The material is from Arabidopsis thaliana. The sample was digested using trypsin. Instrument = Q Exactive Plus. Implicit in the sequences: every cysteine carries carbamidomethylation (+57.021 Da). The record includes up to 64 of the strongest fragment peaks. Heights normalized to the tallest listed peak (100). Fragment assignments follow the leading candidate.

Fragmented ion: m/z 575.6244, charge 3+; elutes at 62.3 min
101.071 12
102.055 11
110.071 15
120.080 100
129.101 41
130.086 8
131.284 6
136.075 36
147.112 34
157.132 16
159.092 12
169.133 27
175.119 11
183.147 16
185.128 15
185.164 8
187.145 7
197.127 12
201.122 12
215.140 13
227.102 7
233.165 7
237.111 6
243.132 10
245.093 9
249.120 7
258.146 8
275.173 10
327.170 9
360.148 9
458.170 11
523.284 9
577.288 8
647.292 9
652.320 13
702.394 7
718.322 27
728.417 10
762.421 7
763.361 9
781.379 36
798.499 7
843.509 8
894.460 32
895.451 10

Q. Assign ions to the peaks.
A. 147.11 y1+; 275.17 y2+; 523.28 y4+; 652.32 y5+; 781.38 y6+; 894.46 y7+; 647.29 b5+; 718.32 b6+; 129.10 y1-H2O+; 130.09 y1-NH3+; 258.15 y2-NH3+; 763.36 y6-H2O+; 157.13 int. LA-CO; 185.13 int. LA; 215.14 int. LE-CO; 243.13 int. LE; 101.07 Q immonium; 102.06 E immonium; 120.08 F immonium

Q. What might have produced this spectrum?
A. {"LMECLAILEETFQK": "99%"}

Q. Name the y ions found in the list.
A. y1, y2, y4, y5, y6 and y7.

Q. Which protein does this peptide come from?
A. Glutathione S-transferase U13 (GSTU13, Q9FUS6), residues 133 to 146 (shared; other genes: 1).

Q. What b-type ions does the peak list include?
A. b5 and b6.